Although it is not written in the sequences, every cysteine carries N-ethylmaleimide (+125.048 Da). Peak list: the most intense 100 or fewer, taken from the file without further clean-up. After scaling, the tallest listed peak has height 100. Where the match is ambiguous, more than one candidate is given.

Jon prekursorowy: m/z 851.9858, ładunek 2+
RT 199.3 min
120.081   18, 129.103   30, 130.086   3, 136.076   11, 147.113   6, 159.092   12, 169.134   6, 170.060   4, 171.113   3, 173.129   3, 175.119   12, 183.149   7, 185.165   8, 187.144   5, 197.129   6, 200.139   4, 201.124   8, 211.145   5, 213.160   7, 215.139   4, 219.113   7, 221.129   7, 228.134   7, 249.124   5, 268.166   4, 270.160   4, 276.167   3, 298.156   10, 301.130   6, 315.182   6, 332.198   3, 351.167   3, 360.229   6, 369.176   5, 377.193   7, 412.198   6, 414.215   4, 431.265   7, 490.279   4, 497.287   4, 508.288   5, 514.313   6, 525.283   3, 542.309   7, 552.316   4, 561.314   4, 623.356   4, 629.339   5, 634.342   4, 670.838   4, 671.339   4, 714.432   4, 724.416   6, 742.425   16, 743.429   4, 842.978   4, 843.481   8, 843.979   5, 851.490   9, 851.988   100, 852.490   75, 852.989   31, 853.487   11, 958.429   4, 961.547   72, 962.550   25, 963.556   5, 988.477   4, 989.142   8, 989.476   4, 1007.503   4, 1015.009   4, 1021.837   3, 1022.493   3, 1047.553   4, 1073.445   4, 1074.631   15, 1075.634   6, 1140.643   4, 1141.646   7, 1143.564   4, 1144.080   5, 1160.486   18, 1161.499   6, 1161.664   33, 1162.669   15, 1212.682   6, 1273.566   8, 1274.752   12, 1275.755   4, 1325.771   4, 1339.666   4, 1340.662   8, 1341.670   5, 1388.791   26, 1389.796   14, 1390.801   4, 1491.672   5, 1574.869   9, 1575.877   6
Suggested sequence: KWNLSLPQLATLYR (99%)
Modifications: none
Theoretical neutral mass: 1701.9566 Da
Bonds covered: 9 of 13
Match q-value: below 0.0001
Precursor neutral mass: 1701.957 Da
Residues the ladder does not order: P7-L9, T11-Y13
Fragment assignments: imm(Y) (136.076), imm(W) (159.092), LS-CO internal (173.129), y1+ (175.119), LP-CO internal (183.149), TL-CO internal (187.144), TL-H2O internal (197.129), NL-CO internal (200.139), LS internal (201.124), LP internal (211.145), TL internal (215.139), NL internal (228.134), b2-NH3+ (298.156), WN internal (301.130), b2+ (315.182), b3-NH3+ (412.198), WNL internal (414.215), a4+ (514.313), b4-NH3+ (525.283), b4+ (542.309), y4+ (552.316), y5+ (623.356), b5+ (629.339), a6+ (714.432), b6-H2O+ (724.416), b6+ (742.425), b6+ isotope (743.429), prec-H2O++ (842.978), prec-NH3++ (843.481), prec-NH3++ isotope (843.979), prec++ (851.988), prec++ isotope (852.490), prec++ 2nd isotope (852.989), prec++ 3rd isotope (853.487), y8+ (961.547), y8+ isotope (962.550), y8+ 2nd isotope (963.556), y9+ (1074.631), y9+ isotope (1075.634), y10+ (1161.664), y10+ isotope (1162.669), y11+ (1274.752), y11+ isotope (1275.755), y12+ (1388.791), y12+ isotope (1389.796), y12+ 2nd isotope (1390.801), y13+ (1574.869), y13+ isotope (1575.877)

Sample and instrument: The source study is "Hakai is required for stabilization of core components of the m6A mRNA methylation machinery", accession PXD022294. The sample under study is from Drosophila melanogaster. The peptides result from digestion with trypsin. MS/MS on Q Exactive Plus, fragmentation by HCD.